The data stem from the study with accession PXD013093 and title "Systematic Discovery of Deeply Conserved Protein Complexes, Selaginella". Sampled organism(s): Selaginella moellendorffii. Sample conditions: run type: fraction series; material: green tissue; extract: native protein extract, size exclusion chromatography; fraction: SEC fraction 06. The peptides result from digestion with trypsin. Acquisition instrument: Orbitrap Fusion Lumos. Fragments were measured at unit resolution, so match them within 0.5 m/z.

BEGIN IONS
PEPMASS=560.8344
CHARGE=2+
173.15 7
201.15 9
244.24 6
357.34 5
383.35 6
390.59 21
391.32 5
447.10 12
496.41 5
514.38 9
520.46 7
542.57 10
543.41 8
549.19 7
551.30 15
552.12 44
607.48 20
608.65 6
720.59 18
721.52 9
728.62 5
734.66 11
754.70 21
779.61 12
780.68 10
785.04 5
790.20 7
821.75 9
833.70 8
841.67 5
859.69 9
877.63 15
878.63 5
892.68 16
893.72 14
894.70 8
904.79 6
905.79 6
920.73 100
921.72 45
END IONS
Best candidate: TVSLISYLPK
Conf.: almost certain
Backbone bonds with an ion: 7 of 9 | Residues whose order the peaks leave open: T1-V2, P9-K10
Peaks accounted for:
- 173.15: a2
- 201.15: b2
- 244.24: y2
- 357.34: y3
- 383.35: b4-H2O
- 496.41: b5-H2O
- 514.38: b5
- 520.46: y4
- 552.12: parent-H2O^2
- 607.48: y5
- 608.65: y5 M+1
- 720.59: y6
- 721.52: y6 M+1
- 833.70: y7
- 859.69: b8-H2O
- 877.63: b8
- 878.63: b8 M+1
- 920.73: y8
- 921.72: y8 M+1